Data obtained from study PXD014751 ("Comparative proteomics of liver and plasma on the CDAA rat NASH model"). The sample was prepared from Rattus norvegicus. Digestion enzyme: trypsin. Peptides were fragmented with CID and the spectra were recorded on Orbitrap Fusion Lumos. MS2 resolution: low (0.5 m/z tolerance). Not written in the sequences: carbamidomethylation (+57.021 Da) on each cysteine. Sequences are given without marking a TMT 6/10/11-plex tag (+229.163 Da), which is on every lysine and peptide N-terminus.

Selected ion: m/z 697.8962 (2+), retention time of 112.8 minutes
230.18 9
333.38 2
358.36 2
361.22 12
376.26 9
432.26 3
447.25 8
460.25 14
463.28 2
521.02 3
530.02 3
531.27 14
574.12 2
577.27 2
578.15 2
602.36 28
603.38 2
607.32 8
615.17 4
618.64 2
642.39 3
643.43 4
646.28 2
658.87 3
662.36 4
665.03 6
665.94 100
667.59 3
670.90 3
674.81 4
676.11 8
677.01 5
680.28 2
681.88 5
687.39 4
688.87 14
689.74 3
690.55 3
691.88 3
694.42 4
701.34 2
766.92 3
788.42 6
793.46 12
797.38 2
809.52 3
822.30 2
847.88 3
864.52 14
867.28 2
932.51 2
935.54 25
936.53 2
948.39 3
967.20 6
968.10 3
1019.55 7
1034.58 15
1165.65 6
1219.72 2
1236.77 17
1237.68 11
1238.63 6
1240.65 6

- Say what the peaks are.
  376.26: y1+ +K, 447.25: y2+ +A, 607.32: y3+ +C, 694.42: y4+ +S, 793.46: y5+ +V, 864.52: y6+ +A, 935.54: y7+ +A, 1034.58: y8+ +V, 361.22: b1+ +M, 460.25: b2+ +V, 531.27: b3+ +A, 602.36: b4+ +A, 701.34: b5+ +V, 788.42: b6+ +S, 948.39: b7+ +C, 1019.55: b8+ +A, 432.26: a2+, 688.87: p-H2O++, 603.38: b4+ 13C, 936.53: y7+ 13C

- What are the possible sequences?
  1. MVAAVSCAK: 99%

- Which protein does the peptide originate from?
  Methylcrotonoyl-CoA carboxylase beta chain, mitochondrial (Mccc2, Q5XIT9), residues 425 to 433.

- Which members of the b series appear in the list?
  b1, b2, b3, b4, b5, b6, b7 and b8.

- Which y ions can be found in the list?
  y1, y2, y3, y4, y5, y6, y7 and y8.

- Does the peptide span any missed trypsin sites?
  None.